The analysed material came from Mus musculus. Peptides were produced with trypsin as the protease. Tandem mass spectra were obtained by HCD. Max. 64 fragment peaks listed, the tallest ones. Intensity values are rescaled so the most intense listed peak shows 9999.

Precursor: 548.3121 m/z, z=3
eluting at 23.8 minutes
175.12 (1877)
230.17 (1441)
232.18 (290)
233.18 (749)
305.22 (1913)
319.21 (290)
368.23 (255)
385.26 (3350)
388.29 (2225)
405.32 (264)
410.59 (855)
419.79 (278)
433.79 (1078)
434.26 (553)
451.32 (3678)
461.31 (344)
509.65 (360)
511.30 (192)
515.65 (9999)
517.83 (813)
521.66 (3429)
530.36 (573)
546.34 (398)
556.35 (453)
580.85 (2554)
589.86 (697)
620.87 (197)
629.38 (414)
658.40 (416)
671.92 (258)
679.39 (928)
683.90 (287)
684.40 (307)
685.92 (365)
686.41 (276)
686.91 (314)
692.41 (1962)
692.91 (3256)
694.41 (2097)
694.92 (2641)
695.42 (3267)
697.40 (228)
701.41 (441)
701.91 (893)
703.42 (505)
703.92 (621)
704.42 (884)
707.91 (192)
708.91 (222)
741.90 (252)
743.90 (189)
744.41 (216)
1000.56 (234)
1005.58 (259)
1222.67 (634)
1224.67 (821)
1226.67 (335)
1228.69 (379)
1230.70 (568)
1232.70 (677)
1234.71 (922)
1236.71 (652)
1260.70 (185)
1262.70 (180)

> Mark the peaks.
ion	m/z
p-H3PO4³⁺	515.65
y3	385.26
b6-H3PO4²⁺	580.85
whole tag	305.22
y1	175.12
b2²⁺	433.79
y7-H3PO4	679.39
b4²⁺	517.83
b1	434.26
y8-H3PO4²⁺	556.35
b7-H3PO4²⁺	629.38
b5²⁺	546.34
b8-H3PO4²⁺	685.92
y3-NH3	368.23
y5-H3PO4	511.30

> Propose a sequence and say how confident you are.
(+304.21)-EK(+304.21)PAGS(+79.97)PIR (confidence 0.99)

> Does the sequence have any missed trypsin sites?
It has none.

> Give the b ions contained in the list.
b1, b2, b4 and b5.

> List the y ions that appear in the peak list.
y1 and y3.